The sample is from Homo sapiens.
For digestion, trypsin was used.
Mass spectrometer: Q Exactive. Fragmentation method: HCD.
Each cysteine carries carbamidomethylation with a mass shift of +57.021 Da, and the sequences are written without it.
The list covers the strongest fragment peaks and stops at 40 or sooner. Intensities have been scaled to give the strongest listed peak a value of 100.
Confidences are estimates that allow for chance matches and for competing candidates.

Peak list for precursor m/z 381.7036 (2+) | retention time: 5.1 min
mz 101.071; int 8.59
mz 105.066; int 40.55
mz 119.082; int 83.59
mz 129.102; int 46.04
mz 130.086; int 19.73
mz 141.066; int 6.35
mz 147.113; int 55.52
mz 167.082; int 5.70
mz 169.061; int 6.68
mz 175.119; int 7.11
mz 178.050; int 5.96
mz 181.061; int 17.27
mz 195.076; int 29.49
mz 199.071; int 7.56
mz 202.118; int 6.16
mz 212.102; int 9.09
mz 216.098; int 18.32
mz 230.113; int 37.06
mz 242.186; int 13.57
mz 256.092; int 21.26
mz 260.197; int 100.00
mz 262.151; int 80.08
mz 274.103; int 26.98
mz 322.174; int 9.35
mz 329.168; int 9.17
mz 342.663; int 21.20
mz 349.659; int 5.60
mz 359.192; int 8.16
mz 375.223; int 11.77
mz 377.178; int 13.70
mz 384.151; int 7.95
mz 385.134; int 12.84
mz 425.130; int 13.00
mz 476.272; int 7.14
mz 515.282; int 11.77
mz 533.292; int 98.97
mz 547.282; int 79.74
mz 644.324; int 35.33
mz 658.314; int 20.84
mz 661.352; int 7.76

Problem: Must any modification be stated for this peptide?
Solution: No, nothing to report.

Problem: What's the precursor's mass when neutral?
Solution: Using (m/z − 1.00728) × 2, the mass is 761.393 Da.

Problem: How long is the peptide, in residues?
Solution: 7 residues in total.

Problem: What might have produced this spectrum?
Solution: TQGTDLK
Confidence: 0.99
Lower-ranked matches: none found

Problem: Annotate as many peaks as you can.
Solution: 101.07 = imm. Q; 129.10 = y1-18; 130.09 = y1-17; 147.11 = y1; 202.12 = a2; 212.10 = b2-18; 230.11 = b2; 242.19 = y2-18; 256.09 = int GTD-18; 260.20 = y2; 274.10 = int GTD; 322.17 = y6-18^2; 375.22 = y3; 476.27 = y4; 515.28 = y5-18; 533.29 = y5; 644.32 = y6-17; 661.35 = y6

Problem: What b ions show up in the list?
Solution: b2.

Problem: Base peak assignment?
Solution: m/z 260.197 is due to y2, that is, the last 2 residues (LK), charge 1+.